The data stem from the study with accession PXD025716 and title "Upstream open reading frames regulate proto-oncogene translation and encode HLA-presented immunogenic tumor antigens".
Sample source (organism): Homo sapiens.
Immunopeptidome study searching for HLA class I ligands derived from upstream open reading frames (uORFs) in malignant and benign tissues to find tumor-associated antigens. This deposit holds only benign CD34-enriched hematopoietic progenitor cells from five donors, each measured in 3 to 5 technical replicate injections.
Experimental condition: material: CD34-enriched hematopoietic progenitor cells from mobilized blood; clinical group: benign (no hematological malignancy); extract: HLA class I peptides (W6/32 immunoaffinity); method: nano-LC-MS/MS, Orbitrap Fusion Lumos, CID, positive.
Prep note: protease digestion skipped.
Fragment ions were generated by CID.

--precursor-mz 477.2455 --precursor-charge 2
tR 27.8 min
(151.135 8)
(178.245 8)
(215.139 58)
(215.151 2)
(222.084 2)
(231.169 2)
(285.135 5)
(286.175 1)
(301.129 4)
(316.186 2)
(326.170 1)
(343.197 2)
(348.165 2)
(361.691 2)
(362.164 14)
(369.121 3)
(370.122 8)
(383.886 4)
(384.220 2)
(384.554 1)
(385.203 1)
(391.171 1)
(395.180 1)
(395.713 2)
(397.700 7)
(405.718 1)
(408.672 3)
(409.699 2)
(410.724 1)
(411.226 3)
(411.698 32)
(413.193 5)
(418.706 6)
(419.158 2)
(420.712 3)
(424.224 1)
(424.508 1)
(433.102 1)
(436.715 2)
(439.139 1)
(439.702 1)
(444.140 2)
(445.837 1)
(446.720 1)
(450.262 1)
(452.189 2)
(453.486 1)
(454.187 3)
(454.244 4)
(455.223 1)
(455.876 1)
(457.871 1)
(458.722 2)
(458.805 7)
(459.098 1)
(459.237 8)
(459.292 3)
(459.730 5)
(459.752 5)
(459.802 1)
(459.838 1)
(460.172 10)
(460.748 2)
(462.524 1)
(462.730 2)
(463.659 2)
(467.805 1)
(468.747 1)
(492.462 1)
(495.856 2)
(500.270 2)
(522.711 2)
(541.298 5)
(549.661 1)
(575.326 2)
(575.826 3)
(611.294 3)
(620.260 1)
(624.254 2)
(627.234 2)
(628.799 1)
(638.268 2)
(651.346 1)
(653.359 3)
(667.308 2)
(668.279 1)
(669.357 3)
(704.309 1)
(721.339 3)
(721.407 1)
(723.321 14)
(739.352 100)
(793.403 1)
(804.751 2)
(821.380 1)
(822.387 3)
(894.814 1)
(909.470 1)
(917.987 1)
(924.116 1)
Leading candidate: FHQPTQPV
Match confidence: 99%
Competing matches: -
PTMs: none
Formula: C44H64N12O12
Precursor error: -0.2 ppm
Backbone bonds with an ion: 5 of 7
From protein: Ubiquitin-conjugating enzyme E2 J1 (UBE2J1, Q9Y385)
Location: 237-244
Organism: Homo sapiens
Precursor neutral mass: 952.476 Da
Order not fixed by the main ion series: F1-H2, P4-T5
What each peak is: y2 = 215.139, y3 = 343.197, y5 = 541.298, y6 = 669.357, b2 = 285.135, b3 = 413.193, b5 = 611.294, b6 = 739.352, b7^2 = 418.706, y3-NH3 = 326.170, y6-H2O = 651.346, b3-H2O = 395.180, b6-H2O = 721.339, b7-H2O^2 = 409.699, int. QPTQ = 455.223